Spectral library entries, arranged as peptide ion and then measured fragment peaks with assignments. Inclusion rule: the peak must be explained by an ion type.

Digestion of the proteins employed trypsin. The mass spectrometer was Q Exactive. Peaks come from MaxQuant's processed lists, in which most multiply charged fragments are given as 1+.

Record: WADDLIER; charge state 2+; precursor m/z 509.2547
159.091,1.00 [W immonium]|175.118,0.37 [y1]|187.071,0.02 [int. AD]|201.122,0.02 [int. DL-CO]|229.117,0.02 [int. DL]
230.128,0.24 [a2]|243.131,0.03 [int. IE]|258.123,0.06 [b2]|286.149,0.02 [y2-H2O]|287.133,0.07 [y2-NH3]
302.096,0.06 [int. ADD]|304.159,0.11 [y2]|344.144,0.05 [int. DDL]|400.218,0.03 [y3-NH3]|415.182,0.03 [int. ADDL]
417.244,0.20 [y3]|530.327,0.44 [y4]|645.352,0.35 [y5]|742.363,0.02 [y6-H2O]|760.379,0.54 [y6]
813.398,0.04 [y7-H2O]|831.417,0.53 [y7]
Confidence: 0.99